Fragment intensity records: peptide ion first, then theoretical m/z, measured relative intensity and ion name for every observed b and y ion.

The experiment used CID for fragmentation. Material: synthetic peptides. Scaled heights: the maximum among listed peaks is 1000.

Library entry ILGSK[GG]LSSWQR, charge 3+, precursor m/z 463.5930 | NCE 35
175.119,10 = y_1
227.175,170 = b_2
288.648,10 = y_4++
303.178,30 = y_2
332.164,20 = y_5++
363.729,30 = b_6++
371.229,10 = b_4
388.706,10 = y_6++
407.245,20 = b_7++
450.761,20 = b_8++
489.257,50 = y_3
509.775,30 = y_7++
553.291,30 = y_8++
576.289,70 = y_4
581.802,1000 = y_9++
613.367,10 = b_5
638.344,240 = y_10++
663.321,70 = y_5
726.451,20 = b_6
776.405,20 = y_6

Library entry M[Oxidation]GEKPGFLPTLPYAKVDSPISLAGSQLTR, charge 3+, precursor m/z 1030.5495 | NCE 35
334.107,40 = b_3
366.704,20 = y_7++
382.176,20 = b_7++
462.202,40 = b_4
466.762,10 = y_9++
517.309,20 = y_4
523.304,20 = y_10++
537.768,40 = b_10++
559.254,50 = b_5
571.830,20 = y_11++
594.310,20 = b_11++
604.341,40 = y_5
615.346,30 = y_12++
616.276,20 = b_6
661.363,120 = y_6
722.394,20 = y_14++
724.368,20 = b_13++
732.400,150 = y_7
759.887,30 = b_14++
763.344,40 = b_7
786.441,90 = y_15++
821.960,60 = y_16++
823.934,50 = b_15++
845.484,100 = y_8
873.468,310 = b_16++
876.428,160 = b_8
903.491,40 = y_17++
930.982,470 = b_17++
932.516,330 = y_9
952.018,350 = y_18++
973.481,90 = b_9
974.498,210 = b_18++
1008.560,60 = y_19++
1045.600,40 = y_10
1059.084,40 = y_20++
1074.529,50 = b_10
1079.566,70 = b_20++
1107.610,270 = y_21++
1123.082,130 = b_21++
1142.653,370 = y_11
1164.152,120 = y_22++
1179.624,70 = b_22++
1187.613,260 = b_11
1215.143,100 = b_23++
1229.685,350 = y_12
1237.686,40 = y_23++
1243.654,50 = b_24++
1266.197,120 = y_24++
1284.666,70 = b_12
1287.170,40 = b_25++
1314.723,1000 = y_25++
1344.712,400 = y_13
1351.199,30 = b_26++
1378.771,60 = y_26++
1407.741,50 = b_27++
1443.780,190 = y_14
1447.729,50 = b_13
1458.265,60 = b_28++
1471.803,40 = y_28++
1518.766,70 = b_14
1571.875,80 = y_15
1642.912,20 = y_16
1903.028,50 = y_18

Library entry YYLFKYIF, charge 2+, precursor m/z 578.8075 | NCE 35
166.086,40 = y_1
279.170,20 = y_2
327.134,470 = b_2
415.744,20 = y_6++
439.726,20 = b_6++
440.218,190 = b_3
442.234,30 = y_3
496.268,110 = b_7++
497.276,40 = y_7++
570.329,270 = y_4
587.286,20 = b_4
715.381,30 = b_5
717.397,450 = y_5
830.481,1000 = y_6
878.445,80 = b_6
991.529,600 = b_7
993.544,150 = y_7

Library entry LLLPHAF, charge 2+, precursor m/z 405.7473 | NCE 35
166.086,80 = y_1
227.175,540 = b_2
237.123,30 = y_2
292.663,50 = y_5++
323.208,40 = b_6++
340.259,170 = b_3
374.182,50 = y_3
471.235,340 = y_4
574.371,10 = b_5
584.319,1000 = y_5
645.408,20 = b_6
697.403,50 = y_6

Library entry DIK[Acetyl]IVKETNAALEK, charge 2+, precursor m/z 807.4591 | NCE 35
229.118,10 = b_2
276.155,70 = y_2
389.239,120 = y_3
399.224,860 = b_3
460.277,110 = y_4
502.275,20 = y_9++
512.308,320 = b_4
531.314,60 = y_5
542.306,30 = b_9++
551.809,20 = y_10++
577.824,70 = b_10++
608.351,50 = y_11++
611.376,160 = b_5
613.343,80 = b_11++
645.357,110 = y_6
669.885,30 = b_12++
693.404,570 = y_12++
734.406,10 = b_13++
739.471,30 = b_6
746.404,320 = y_7
749.946,560 = y_13++
868.514,160 = b_7
875.447,610 = y_8
969.562,70 = b_8
1003.542,930 = y_9
1083.604,40 = b_9
1102.610,1000 = y_10
1154.642,70 = b_10
1215.694,540 = y_11
1225.679,130 = b_11
1338.763,150 = b_12
1385.800,60 = y_12
1467.805,100 = b_13

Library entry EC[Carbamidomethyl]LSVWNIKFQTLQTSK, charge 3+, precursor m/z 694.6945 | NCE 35
290.081,20 = b_2
335.193,10 = y_3
463.251,20 = y_4
476.759,10 = y_8++
490.197,20 = b_4
540.806,130 = y_9++
576.335,30 = y_5
597.348,50 = y_10++
654.370,250 = y_11++
677.383,90 = y_6
747.409,1000 = y_12++
796.943,260 = y_13++
805.441,30 = y_7
810.416,10 = b_13++
840.459,500 = y_14++
897.001,250 = y_15++
952.510,50 = y_8
977.017,20 = y_16++

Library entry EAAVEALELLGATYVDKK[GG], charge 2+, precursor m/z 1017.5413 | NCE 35
371.193,20 = b_4
389.251,110 = y_2
500.235,20 = b_5
504.278,150 = y_3
554.803,30 = y_9++
571.272,30 = b_6
603.346,90 = y_4
611.346,10 = y_10++
684.356,90 = b_7
732.409,10 = y_12++
766.409,210 = y_5
767.927,80 = y_13++
813.399,150 = b_8
832.449,40 = y_14++
867.457,320 = y_6
881.983,50 = y_15++
887.467,20 = b_17++
917.501,30 = y_16++
926.483,290 = b_9
938.494,240 = y_7
995.516,1000 = y_8
1039.567,140 = b_10
1096.589,80 = b_11
1108.600,300 = y_9
1167.626,80 = b_12
1221.684,190 = y_10
1268.673,50 = b_13
1350.726,170 = y_11
1431.737,10 = b_14
1463.810,80 = y_12
1530.805,30 = b_15
1534.848,70 = y_13
1645.832,20 = b_16
1663.890,40 = y_14
1773.927,20 = b_17

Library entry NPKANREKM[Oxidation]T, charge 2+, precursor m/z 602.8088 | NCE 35
267.101,57 = y_2
340.198,43 = b_3
395.196,57 = y_3
411.235,29 = b_4
433.213,14 = y_7++
469.762,214 = b_8++
497.261,1000 = y_8++
524.238,43 = y_4
525.278,129 = b_5
543.280,300 = b_9++
545.787,428 = y_9++
681.379,29 = b_6
794.383,143 = y_6
810.422,86 = b_7
865.420,271 = y_7
938.517,143 = b_8

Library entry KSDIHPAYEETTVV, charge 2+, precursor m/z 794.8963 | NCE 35
331.161,30 = b_3
444.245,30 = b_4
581.304,300 = b_5
585.775,10 = b_10++
636.299,50 = b_11++
677.335,290 = y_6
678.357,140 = b_6
687.333,340 = y_12++
736.357,1000 = b_13++
749.394,50 = b_7
912.457,70 = b_8
1008.488,150 = y_9
1041.500,40 = b_9
1145.547,40 = y_10
1170.543,50 = b_10
1258.631,60 = y_11
1271.590,30 = b_11
1372.638,20 = b_12
1373.658,20 = y_12
1460.690,20 = y_13

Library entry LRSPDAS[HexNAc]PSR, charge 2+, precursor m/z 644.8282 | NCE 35
270.192,80 = b_2
357.224,60 = b_3
359.204,10 = y_3
510.236,10 = y_8++
569.304,1000 = b_5
588.286,20 = y_9++
720.352,920 = y_5
835.379,20 = y_6
932.432,120 = y_7
1019.464,200 = y_8
1114.537,50 = b_9

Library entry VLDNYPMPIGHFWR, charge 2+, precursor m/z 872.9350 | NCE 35
361.198,20 = y_2
456.746,30 = y_7++
508.267,60 = y_3
522.265,20 = y_8++
570.792,90 = y_9++
605.293,130 = b_5
645.326,40 = y_4
652.324,60 = y_10++
702.346,170 = y_5
709.345,130 = y_11++
766.859,140 = y_12++
815.431,40 = y_6
823.401,50 = y_13++
833.386,50 = b_7
912.484,330 = y_7
1043.524,100 = y_8
1140.577,1000 = y_9
1237.603,50 = b_11
1303.641,50 = y_10
1384.672,40 = b_12
1417.683,10 = y_11
1532.710,20 = y_12
1570.751,30 = b_13